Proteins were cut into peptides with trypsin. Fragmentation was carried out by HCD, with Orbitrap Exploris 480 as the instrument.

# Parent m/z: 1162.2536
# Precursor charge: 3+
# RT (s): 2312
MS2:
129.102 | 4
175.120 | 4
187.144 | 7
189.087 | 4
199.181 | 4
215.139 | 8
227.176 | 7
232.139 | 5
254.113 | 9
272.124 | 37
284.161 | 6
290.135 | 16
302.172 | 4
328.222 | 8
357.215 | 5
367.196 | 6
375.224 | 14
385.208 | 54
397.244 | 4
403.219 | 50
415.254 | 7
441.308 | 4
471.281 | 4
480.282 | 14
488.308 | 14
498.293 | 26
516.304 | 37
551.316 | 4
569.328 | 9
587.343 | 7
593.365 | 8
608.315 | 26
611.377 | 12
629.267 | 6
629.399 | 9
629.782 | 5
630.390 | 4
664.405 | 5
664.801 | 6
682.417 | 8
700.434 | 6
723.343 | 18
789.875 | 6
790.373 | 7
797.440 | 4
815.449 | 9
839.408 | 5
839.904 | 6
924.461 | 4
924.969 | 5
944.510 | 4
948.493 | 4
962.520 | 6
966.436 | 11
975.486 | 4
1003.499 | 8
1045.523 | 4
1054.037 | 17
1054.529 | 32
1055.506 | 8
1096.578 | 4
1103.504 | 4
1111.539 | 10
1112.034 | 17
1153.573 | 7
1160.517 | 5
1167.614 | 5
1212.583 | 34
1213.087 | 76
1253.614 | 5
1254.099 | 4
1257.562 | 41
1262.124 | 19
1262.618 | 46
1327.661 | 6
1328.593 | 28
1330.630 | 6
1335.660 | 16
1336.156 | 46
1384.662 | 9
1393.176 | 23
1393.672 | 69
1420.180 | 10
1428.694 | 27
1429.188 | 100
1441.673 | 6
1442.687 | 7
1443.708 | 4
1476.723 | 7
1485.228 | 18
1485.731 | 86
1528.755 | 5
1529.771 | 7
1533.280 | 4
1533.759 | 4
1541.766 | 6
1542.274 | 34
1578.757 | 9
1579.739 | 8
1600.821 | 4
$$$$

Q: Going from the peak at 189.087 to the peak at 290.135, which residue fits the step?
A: Subtraction gives 101.048, which matches the residue mass of threonine (T) (101.048).

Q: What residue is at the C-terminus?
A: Arginine, written R.

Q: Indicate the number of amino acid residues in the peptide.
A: Number of residues: 34.

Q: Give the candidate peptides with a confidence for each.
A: TSTIILADFVTTDTGTGIVHIAPGHGADDYNVGR (99%)

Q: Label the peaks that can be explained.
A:
mz,ion
175.120,y1
232.139,y2
608.315,y5
723.343,y6
966.436,y9
1103.504,y10
1160.517,y11
1257.562,y12
1328.593,y13
664.801,y13++
1441.673,y14
1578.757,y15
789.875,y15++
839.408,y16++
924.461,y18++
1003.499,y20++
1054.037,y21++
1111.539,y22++
1212.583,y24++
1262.124,y25++
1335.660,y26++
1393.176,y27++
1428.694,y28++
1485.228,y29++
1541.766,y30++
189.087,b2
290.135,b3
403.219,b4
516.304,b5
629.399,b6
700.434,b7
815.449,b8
962.520,b9
1045.523,y21-NH3++
1253.614,y25-NH3++
1384.662,y27-NH3++
1420.180,y28-NH3++
1476.723,y29-NH3++
1533.280,y30-NH3++
272.124,b3-H2O
385.208,b4-H2O
498.293,b5-H2O
611.377,b6-H2O
682.417,b7-H2O
797.440,b8-H2O
944.510,b9-H2O
375.224,a4
488.308,a5
187.144,internal TI-CO
199.181,internal II-CO
215.139,internal TI
227.176,internal II
284.161,internal STI-H2O
302.172,internal STI
328.222,internal TII
415.254,internal STII
441.308,internal TIIL
790.373,y15++ 13C
839.904,y16++ 13C
924.969,y18++ 13C
1112.034,y22++ 13C
1213.087,y24++ 13C
1262.618,y25++ 13C
1336.156,y26++ 13C
1393.672,y27++ 13C
1442.687,y14 13C